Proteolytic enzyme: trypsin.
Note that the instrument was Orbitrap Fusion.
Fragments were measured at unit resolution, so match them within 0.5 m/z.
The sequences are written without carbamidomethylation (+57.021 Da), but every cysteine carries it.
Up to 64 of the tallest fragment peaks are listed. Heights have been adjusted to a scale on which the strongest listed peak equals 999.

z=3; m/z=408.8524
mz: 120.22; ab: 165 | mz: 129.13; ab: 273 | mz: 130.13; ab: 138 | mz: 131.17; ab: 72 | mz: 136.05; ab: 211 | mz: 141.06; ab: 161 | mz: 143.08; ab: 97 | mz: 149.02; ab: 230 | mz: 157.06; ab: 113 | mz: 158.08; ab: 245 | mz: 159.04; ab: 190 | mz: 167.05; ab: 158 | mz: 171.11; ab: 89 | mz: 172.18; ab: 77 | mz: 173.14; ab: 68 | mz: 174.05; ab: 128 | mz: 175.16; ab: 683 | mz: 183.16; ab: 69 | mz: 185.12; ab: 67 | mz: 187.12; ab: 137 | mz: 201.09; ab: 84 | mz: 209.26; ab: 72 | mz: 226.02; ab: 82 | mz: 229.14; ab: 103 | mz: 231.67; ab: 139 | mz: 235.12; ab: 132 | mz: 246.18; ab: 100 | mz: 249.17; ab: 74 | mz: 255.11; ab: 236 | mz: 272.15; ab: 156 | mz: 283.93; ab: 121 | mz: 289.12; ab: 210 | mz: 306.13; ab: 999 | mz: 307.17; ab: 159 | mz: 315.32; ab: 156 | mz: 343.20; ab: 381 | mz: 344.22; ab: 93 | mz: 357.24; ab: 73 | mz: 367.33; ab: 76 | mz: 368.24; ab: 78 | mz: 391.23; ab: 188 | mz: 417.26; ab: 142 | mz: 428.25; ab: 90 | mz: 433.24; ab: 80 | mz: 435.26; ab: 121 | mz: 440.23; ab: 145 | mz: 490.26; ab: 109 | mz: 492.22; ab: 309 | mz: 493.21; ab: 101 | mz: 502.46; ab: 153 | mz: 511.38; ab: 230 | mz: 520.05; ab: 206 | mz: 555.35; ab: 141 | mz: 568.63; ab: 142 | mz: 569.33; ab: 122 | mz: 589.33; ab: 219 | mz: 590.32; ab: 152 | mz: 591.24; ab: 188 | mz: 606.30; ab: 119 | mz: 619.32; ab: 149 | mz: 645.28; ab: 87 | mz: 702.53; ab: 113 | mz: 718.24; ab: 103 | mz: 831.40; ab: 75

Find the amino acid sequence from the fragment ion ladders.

The neutral mass calculated from the precursor m/z 408.8524 and charge 3+ is 1223.535 Da.

Series: y; read from: C-terminus; start: water plus a proton (19.018):
y1 175.16: +156.14 = R
y2 306.13: +130.97 = M
y3 435.26: +129.13 = E
y4 492.22: +56.96 = G
y5 606.30: +114.08 = N
Difference between MH+ and the last y ion: 618.24 = a gap of unknown composition

b series, read from the N-terminus, starting from a proton (1.007):
b? 187.12: +186.11 = a gap consistent with W, or A + D, or E + G, or S + V
b? 343.20: +156.08 = R
b? 490.26: +147.06 = F
b? 619.32: +129.06 = E

Partial sequence: [186.11 Da]RFENGEMR.

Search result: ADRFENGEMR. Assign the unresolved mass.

The gap of 186.11 is AD, calculated 186.064.
Total: 1223.535 Da calculated, 1223.535 Da from the precursor.

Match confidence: 99%
Assignments:
- y1, 175.16
- y2, 306.13
- y3, 435.26
- y4, 492.22
- y5, 606.30
- y6^2+, 368.24
- y8^2+, 520.05
- b2, 187.12
- b3, 343.20
- b4, 490.26
- b5, 619.32
- b6^2+, 367.33
- y1-17, 158.08
- y2-17, 289.12
- y3-18, 417.26
- F immonium, 120.22
- y4 isotope, 493.21